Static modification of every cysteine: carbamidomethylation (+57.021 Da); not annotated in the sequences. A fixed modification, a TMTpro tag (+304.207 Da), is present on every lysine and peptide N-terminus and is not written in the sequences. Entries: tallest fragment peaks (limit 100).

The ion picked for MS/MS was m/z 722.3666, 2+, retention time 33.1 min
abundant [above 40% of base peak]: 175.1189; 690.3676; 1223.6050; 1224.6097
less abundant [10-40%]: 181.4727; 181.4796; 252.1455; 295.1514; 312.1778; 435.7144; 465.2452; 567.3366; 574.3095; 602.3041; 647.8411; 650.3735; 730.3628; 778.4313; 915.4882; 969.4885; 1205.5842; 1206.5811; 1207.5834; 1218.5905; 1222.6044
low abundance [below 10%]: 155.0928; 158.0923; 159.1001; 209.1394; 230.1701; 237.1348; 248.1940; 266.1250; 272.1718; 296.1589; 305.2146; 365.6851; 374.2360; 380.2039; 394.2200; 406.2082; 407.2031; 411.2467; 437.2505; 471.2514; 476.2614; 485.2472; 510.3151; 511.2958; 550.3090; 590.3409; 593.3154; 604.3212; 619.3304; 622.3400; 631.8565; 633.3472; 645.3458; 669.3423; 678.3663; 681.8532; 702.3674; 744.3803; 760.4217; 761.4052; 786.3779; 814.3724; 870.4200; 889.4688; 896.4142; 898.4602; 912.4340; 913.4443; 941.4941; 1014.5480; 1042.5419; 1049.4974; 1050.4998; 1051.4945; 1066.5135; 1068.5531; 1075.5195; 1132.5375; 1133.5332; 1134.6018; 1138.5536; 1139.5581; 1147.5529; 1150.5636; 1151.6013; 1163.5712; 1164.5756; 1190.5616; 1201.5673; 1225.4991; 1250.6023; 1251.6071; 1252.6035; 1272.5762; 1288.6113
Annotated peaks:
mz,ion
175.1189,y1 +R
312.1778,y2 +H
411.2467,y3 +V
510.3151,y4 +V
567.3366,y5 +G
465.2452,b1 +C
602.3041,b2 +H
730.3628,b3 +Q
158.0923,y1-NH3
295.1514,y2-NH3
394.2200,y3-NH3
550.3090,y5-NH3
650.3735,y6-CH4SO
778.4313,y7-CH4SO
915.4882,y8-CH4SO
870.4200,b5-CH4SO
969.4885,b6-CH4SO
1068.5531,b7-CH4SO
1251.6071,b8-H2O
437.2505,a1
574.3095,a2
702.3674,a3
690.3676,precursor-CH4SO²⁺
305.2146,tag ion
Peptide candidates: {"CHQM[Oxidation]GVVHR": 0.99}
Calculated mass: 1442.7196 Da
Matched intensity: 35%
Termini: one end was not made by the enzyme
Order taken from the database: none

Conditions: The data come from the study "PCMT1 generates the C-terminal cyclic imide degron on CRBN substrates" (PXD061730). Species in the dataset: Homo sapiens and Mus musculus. The sample: run type: fraction series; material: hippocampus; tmt channels: wild type and Crbn knockout mice (4 each); fraction: 10. Digest: trypsin. Acquisition details: instrument Orbitrap Eclipse, fragmentation HCD.